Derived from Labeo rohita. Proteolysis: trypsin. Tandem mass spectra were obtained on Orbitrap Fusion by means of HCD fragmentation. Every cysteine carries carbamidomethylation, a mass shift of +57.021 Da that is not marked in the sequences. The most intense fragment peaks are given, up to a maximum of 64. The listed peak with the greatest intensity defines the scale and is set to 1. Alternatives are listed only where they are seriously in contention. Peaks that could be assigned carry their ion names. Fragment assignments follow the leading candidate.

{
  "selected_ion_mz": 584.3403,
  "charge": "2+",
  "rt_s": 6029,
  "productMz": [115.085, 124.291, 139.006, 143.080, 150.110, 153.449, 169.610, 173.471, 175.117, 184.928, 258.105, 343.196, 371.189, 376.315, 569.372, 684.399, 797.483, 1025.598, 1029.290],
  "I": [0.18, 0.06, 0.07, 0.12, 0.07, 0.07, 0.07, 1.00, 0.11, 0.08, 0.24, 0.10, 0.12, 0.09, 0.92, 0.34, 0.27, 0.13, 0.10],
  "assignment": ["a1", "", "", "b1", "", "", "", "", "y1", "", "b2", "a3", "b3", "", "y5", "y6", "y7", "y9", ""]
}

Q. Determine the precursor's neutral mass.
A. Evaluating 2 × (m/z − 1.00728) gives 1166.666 Da.

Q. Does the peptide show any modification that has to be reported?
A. Yes, the peptide carries carbamylation on the N-terminus.

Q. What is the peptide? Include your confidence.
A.
1) (+43.01)-VDILDPALLR [highly likely, 85%]

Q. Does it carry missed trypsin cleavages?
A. No missed sites.

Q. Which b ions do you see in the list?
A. b1, b2 and b3.